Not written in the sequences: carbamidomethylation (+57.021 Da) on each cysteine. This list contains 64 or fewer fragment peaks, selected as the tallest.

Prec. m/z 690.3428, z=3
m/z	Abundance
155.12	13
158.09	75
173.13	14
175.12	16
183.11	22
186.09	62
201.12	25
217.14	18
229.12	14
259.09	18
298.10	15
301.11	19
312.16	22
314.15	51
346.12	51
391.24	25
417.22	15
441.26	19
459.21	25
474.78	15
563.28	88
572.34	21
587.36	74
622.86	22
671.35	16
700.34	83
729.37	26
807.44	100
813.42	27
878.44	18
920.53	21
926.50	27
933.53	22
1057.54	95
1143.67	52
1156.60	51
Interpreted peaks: [(563.28, "y7"), (700.34, "y8"), (813.42, "y9"), (926.50, "y10"), (1057.54, "y11"), (1156.60, "y12"), (671.35, "y14(2+)"), (878.44, "y18(2+)"), (186.09, "b2"), (314.15, "b3"), (158.09, "a2"), (201.12, "int(ID-28)"), (229.12, "int(ID)"), (301.11, "int(DNA)")]
Ranked matches: {"NAQGEIDNAVMLLHGTGGSGK": 0.90}
Error: +2.8 ppm; Share of listed intensity explained: 51%; Backbone bonds with an ion: 9 of 20; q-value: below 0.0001; Species: Caulobacter vibrioides; Order taken from the database: N1-A2, G4-D7, N8-A9, G15-K21

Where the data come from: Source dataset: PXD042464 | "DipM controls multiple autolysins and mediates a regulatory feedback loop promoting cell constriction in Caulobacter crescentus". The sample originates from Caulobacter vibrioides. Sample details: strain: NA1000 derivative; material: cells; extract: anti-FLAG co-immunoprecipitation after formaldehyde crosslinking. Peptides were produced with trypsin as the protease. Measured on Q Exactive Plus (HCD).